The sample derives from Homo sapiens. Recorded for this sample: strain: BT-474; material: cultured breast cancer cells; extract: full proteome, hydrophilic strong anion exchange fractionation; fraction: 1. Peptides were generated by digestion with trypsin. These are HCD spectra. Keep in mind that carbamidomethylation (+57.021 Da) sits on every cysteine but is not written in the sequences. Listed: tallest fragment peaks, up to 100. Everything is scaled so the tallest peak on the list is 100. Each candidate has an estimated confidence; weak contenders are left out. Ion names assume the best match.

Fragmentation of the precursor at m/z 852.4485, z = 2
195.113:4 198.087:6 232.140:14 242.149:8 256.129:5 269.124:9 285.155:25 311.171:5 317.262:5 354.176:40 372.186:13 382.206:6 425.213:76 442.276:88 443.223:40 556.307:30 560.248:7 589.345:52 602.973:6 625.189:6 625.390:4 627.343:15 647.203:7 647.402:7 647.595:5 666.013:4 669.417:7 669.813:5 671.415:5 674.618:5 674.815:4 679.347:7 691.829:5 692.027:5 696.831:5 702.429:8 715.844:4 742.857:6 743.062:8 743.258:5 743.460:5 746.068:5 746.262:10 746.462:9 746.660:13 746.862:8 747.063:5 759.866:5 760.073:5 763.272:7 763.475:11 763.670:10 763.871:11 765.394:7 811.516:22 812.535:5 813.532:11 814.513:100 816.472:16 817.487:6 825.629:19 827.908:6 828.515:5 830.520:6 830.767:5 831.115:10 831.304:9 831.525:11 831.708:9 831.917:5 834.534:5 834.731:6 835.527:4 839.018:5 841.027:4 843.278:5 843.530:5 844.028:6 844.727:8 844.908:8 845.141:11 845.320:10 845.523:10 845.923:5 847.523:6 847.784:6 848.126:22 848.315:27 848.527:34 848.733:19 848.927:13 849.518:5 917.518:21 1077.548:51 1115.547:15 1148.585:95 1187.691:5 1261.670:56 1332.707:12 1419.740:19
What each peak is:
232.140  y2
442.276  y4
589.345  y5
702.429  y6
816.472  y7
917.518  y8
1077.548  y9
1148.585  y10
1261.670  y11
1332.707  y12
1419.740  y13
285.155  b2
372.186  b3
443.223  b4
556.307  b5
627.343  b6
1115.547  b10
765.394  y14-H2O++
354.176  b3-H2O
425.213  b4-H2O
Ranked matches: {"[Carbamyl]-IQSAIACTNIFPLGR": 0.99}
Modifications: carbamylation on the N-terminus
Precursor error: -0.0 ppm
Matched intensity: 49%
Backbone bonds with an ion: 11 of 14
Source protein: Bromodomain adjacent to zinc finger domain protein 1A (BAZ1A, Q9NRL2)
Species: Homo sapiens